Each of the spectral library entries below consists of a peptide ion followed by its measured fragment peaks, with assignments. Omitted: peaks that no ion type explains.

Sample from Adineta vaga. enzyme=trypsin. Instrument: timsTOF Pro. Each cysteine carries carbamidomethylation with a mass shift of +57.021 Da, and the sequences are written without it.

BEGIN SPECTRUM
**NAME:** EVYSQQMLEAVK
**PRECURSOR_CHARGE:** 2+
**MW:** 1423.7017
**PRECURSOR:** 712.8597
- 229.116;9% = b2
- 317.218;9% = y3
- 374.172;11% = b3-H2O
- 446.263;16% = y4
- 461.201;11% = b4-H2O
- 508.759;15% = y9-NH3²⁺
- 517.264;8% = y9²⁺
- 559.344;40% = y5
- 589.263;16% = b5-H2O
- 589.791;13% = y10-H2O²⁺
- 690.389;44% = y6
- 717.326;16% = b6-H2O
- 735.330;14% = b6
- 801.412;21% = y7-NH3
- 818.442;64% = y7
- 848.362;10% = b7-H2O
- 866.368;10% = b7
- 929.481;20% = y8-NH3
- 946.502;36% = y8
- 1015.519;21% = y9-H2O
- 1033.535;100% = y9
- 1179.564;12% = y10-NH3
- 1196.603;34% = y10
- 1197.608;37% = y10 13C
END SPECTRUM
Confidence: 99%

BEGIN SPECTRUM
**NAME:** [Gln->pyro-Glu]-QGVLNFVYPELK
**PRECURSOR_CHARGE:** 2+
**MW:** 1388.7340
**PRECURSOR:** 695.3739
- 260.196;4% = y2
- 353.220;15% = a4
- 381.212;8% = b4
- 389.240;2% = y3
- 486.294;94% = y4
- 495.256;36% = b5
- 503.250;8% = YPEL internal
- 614.331;4% = a6
- 631.346;8% = y5-H2O
- 642.325;85% = b6
- 649.355;100% = y5
- 713.400;3% = a7
- 724.368;10% = b7-NH3
- 741.394;13% = b7
- 748.425;62% = y6
- 895.492;61% = y7
- 992.515;7% = y8-NH3
- 1009.536;47% = y8
- 1122.621;5% = y9
END SPECTRUM
Confidence: 99%

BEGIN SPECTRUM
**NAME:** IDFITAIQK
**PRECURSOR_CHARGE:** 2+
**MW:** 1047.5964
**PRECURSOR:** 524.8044
- 229.114;6% = b2
- 258.145;11% = y2-NH3
- 275.166;8% = y2
- 337.216;5% = y6²⁺
- 376.184;10% = b3
- 388.257;22% = y3
- 399.259;10% = ITAI internal
- 433.246;11% = FITA internal
- 459.290;12% = y4
- 560.342;100% = y5
- 661.361;21% = b6
- 673.426;73% = y6
- 820.498;65% = y7
- 935.520;64% = y8
END SPECTRUM
Confidence: 99%